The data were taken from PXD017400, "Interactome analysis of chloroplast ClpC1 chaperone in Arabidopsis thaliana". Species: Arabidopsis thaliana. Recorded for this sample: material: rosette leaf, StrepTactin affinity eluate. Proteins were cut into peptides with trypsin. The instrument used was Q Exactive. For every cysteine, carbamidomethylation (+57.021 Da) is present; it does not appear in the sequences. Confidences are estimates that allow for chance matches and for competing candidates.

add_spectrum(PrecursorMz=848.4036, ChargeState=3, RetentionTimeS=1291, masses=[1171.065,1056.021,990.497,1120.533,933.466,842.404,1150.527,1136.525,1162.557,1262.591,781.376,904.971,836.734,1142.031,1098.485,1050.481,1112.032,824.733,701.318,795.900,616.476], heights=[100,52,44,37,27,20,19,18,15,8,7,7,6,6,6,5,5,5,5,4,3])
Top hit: AMTEMNGAFCSSRQMRVGIATPK
Match confidence: strong
Modifications: only the fixed ones; Error: -0.9 ppm; Share of listed intensity explained: 84%; Bond coverage: 8 of 22; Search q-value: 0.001; Neutral mass: 2542.189 Da; Order taken from the database: A1-M2, A8-F9, C10-T21, P22-K23
Matched peaks:
  795.90 y14(2+)
  904.97 y16(2+)
  933.47 y17(2+)
  990.50 y18(2+)
  1056.02 y19(2+)
  1120.53 y20(2+)
  1171.07 y21(2+)
  1150.53 b21(2+)
  1112.03 y20-17(2+)
  1162.56 y21-17(2+)
  1142.03 b21-17(2+)
  842.40 p-18(3+)